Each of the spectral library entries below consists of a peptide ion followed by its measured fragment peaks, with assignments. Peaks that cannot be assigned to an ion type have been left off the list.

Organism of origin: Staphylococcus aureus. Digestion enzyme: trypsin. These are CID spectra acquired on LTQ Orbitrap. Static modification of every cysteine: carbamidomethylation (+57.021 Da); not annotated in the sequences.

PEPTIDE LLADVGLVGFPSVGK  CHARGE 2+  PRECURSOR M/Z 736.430
487.287 <42.4> y5
512.308 <12.2> b5
569.330 <6.2> b6
634.356 <31.5> y6
664.403 <6.4> b7-H2O
682.413 <23.9> b7
691.377 <100.0> y7
763.472 <6.7> b8-H2O
781.482 <46.2> b8
790.446 <48.9> y8
838.503 <19.6> b9
903.529 <13.2> y9
960.551 <64.6> y10
967.562 <5.1> b10-H2O
985.571 <30.7> b10
1059.619 <10.2> y11
1174.643 <7.8> y12
1245.684 <13.7> y13
1268.725 <16.6> b13
Confidence in the match: 99%

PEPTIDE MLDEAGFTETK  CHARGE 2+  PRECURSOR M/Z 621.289
217.137 <14.1> a2
245.132 <11.3> b2
359.193 <4.4> y3-H2O
360.158 <7.4> b3
377.204 <3.9> y3
478.251 <14.0> y4
489.201 <11.1> b4
542.226 <6.5> b5-H2O
555.769 <6.9> y10++
560.237 <20.0> b5
612.284 <33.4> precursor-H2O++
682.341 <57.5> y6
753.378 <31.2> y7
764.330 <13.5> b7
865.378 <3.9> b8
882.420 <17.7> y8
994.422 <7.8> b9
997.447 <100.0> y9
1095.463 <6.9> b10
1110.530 <9.7> y10
Confidence in the match: 99%

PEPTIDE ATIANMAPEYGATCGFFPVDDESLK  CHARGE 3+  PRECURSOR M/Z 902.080
427.183 <5.6> int PVDD
451.728 <10.0> y8++
525.262 <9.7> y9++
584.286 <6.1> b6-H2O
585.272 <7.1> b6-NH3
591.298 <7.9> y5
602.298 <9.2> b6
643.258 <5.5> int PVDDES
655.325 <16.0> b7-H2O
656.309 <36.5> b7-NH3
673.335 <23.9> b7
706.327 <16.8> y6
757.846 <8.2> y13++
805.390 <4.5> y7
821.878 <11.1> y15++
884.432 <10.0> y8-H2O
1007.452 <8.9> y18-H2O++
1016.454 <100.0> y18++
1042.969 <7.3> y19-H2O++
1049.515 <65.5> y9
1051.972 <28.6> y19++
1062.493 <10.1> b10
1190.553 <8.4> b12
1196.584 <6.1> y10
1253.606 <13.9> y11
1291.605 <4.5> b13
1508.655 <5.6> b15
1655.719 <7.5> b16
1802.785 <7.2> b17
Confidence in the match: 99%